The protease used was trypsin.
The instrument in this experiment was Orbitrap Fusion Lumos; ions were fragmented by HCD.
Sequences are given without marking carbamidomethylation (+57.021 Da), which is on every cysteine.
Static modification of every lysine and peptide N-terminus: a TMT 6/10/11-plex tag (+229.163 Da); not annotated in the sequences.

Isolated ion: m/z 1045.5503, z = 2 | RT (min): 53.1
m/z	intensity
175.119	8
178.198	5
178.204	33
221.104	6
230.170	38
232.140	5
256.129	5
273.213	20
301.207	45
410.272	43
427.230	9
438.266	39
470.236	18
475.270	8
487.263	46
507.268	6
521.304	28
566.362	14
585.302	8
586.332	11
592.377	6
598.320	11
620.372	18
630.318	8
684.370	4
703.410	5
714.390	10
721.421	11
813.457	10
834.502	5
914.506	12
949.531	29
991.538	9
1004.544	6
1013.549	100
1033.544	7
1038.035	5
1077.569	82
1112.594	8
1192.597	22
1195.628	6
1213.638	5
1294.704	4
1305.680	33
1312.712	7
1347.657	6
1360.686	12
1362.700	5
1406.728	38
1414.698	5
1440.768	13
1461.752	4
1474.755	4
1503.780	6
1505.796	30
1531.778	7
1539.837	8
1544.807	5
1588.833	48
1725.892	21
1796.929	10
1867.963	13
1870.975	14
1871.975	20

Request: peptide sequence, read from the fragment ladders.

Precursor m/z = 1045.5503, charge = 2+, neutral mass = 2089.086 Da.

y-ion ladder, read starting at the C-terminus, from H2O plus a proton (19.018):
y1 175.119: +156.101 = R
y2 232.140: +57.021 = G
y? 487.263: +255.123 = unidentified residues
y? 586.332: +99.069 = V
y? 714.390: +128.058 = Q
y? 813.457: +99.067 = V
y? 914.506: +101.049 = T
y? 1077.569: +163.063 = Y
y? 1192.597: +115.028 = D
y? 1305.680: +113.083 = L/I
y? 1406.728: +101.048 = T
y? 1505.796: +99.068 = V
From the last y ion to the intact peptide (MH+): 584.30 = unidentified residues

With a proton (1.007) as the starting point, the b ladder from the N-terminus reads:
b1 301.207: +300.200 = A with the terminal +229.16
b2 438.266: +137.059 = H
b3 585.302: +147.036 = M(+15.99)
b4 684.370: +99.068 = V

From these steps alone: AHM(ox)VTLDYTVQV<255.123>GR. I and L are not distinguished.

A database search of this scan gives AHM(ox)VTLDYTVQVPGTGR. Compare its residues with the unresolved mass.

Gap 255.123 -> PGT (255.122)
The whole peptide comes to 2089.083 Da, against 2089.086 measured.

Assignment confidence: 0.99
Ions assigned: 175.119 is y(1); 230.170 is cleaved tag; 232.140 is y(2); 256.129 is internal-PGT; 273.213 is a(1); 301.207 is b(1); 410.272 is a(2); 438.266 is b(2); 470.236 is y(5)-NH3; 487.263 is y(5); 521.304 is b(3)-CH4SO; 585.302 is b(3); 586.332 is y(6); 620.372 is b(4)-CH4SO; 630.318 is b(9)-H2O^2+; 684.370 is b(4); 714.390 is y(7); 721.421 is b(5)-CH4SO; 813.457 is y(8); 834.502 is b(6)-CH4SO; 914.506 is y(9); 949.531 is b(7)-CH4SO; 1013.549 is p-CH4SO^2+; 1077.569 is y(10); 1112.594 is b(8)-CH4SO; 1192.597 is y(11); 1213.638 is b(9)-CH4SO; 1305.680 is y(12); 1312.712 is b(10)-CH4SO; 1406.728 is y(13); 1440.768 is b(11)-CH4SO; 1505.796 is y(14); 1539.837 is b(12)-CH4SO; 1588.833 is y(15)-CH4SO; 1725.892 is y(16)-CH4SO